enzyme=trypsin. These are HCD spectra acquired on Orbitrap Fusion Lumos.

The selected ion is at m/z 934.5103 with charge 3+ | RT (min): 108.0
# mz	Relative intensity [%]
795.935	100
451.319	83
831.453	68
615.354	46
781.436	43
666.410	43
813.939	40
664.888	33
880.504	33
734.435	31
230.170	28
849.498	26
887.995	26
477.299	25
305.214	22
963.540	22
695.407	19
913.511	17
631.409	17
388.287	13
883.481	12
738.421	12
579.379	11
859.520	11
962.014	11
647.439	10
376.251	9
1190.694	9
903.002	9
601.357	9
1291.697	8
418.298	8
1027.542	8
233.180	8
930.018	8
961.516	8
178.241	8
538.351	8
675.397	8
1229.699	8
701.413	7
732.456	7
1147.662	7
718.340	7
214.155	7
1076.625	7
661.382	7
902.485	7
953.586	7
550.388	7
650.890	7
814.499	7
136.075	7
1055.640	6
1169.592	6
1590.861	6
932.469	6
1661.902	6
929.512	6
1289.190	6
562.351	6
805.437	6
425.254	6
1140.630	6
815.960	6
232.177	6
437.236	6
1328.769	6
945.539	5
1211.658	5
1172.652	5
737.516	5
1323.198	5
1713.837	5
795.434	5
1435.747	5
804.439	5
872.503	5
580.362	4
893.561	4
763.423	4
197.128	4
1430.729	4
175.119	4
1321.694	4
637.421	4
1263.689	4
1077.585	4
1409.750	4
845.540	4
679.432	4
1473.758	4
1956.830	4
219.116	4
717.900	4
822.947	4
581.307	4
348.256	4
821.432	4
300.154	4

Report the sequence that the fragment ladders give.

For precursor m/z 934.5103 and charge 3+: neutral mass 2800.509 Da.

The y series goes from the C-terminus, and its starting value is water plus a proton (19.018):
y1 451.319: +432.301 = K(+304.21)
y2 579.379: +128.060 = Q
y3 666.410: +87.031 = S
y4 781.436: +115.026 = D
y5 880.504: +99.068 = V
y6 1027.542: +147.038 = M(+15.99)
y7 1140.630: +113.088 = L/I
y8 1211.658: +71.028 = A
y10 1473.758: +262.100 = a gap consistent with D + F, or M + M
From the last y ion to the intact peptide (MH+): 1327.76 = an unread stretch

b fragments, read from the N-terminus, starting with one proton (1.007):
b1 737.516: +736.509 = K(+304.21) with the terminal +304.21
b3 953.586: +216.070 = a gap consistent with D + T, or E + S
b5 1229.699: +276.113 = a gap consistent with E + F
b6 1328.769: +99.070 = V
b8 1590.861: +262.092 = a gap consistent with D + F, or M + M
b9 1661.902: +71.041 = A

These singly charged ions give only part of the sequence: (+304.21)-K(+304.21)[gap 216.070][gap 276.113]V[gap 262.092]ALM(+15.99)VDSQK(+304.21). Any L could be I.

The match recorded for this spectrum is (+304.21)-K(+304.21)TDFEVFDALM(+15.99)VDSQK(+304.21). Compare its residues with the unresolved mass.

- TD: calculated 216.075, observed 216.070
- FE: calculated 276.111, observed 276.113
- FD: calculated 262.095, observed 262.092
Total: 2800.514 Da calculated, 2800.509 Da from the precursor.

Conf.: 0.99
Labelled peaks:
  300.154 int. DAL
  305.214 whole tag
  451.319 y1
  477.299 b3^2
  562.351 y2-17
  579.379 y2
  615.354 b5^2
  664.888 b6^2
  666.410 y3
  737.516 b1
  738.421 b7^2
  763.423 y4-18
  781.436 y4
  795.935 b8^2
  822.947 b9-17^2
  831.453 b9^2
  880.504 y5
  887.995 b10^2
  953.586 b3
  961.516 b11^2
  962.014 b11^2+i
  963.540 y6-64
  1027.542 y6
  1076.625 y7-64
  1140.630 y7
  1147.662 y8-64
  1211.658 y8
  1229.699 b5
  1328.769 b6
  1409.750 y10-64
  1473.758 y10
  1590.861 b8
  1661.902 b9
Likely co-fragmented peptide: (+304.21)-APLDIPVPDPVK(+304.21), charge 2, m/z 935.07; its peaks: y2 550.388, y3 647.439, b4 701.413, b5 814.499, y5 859.520, y7 1055.640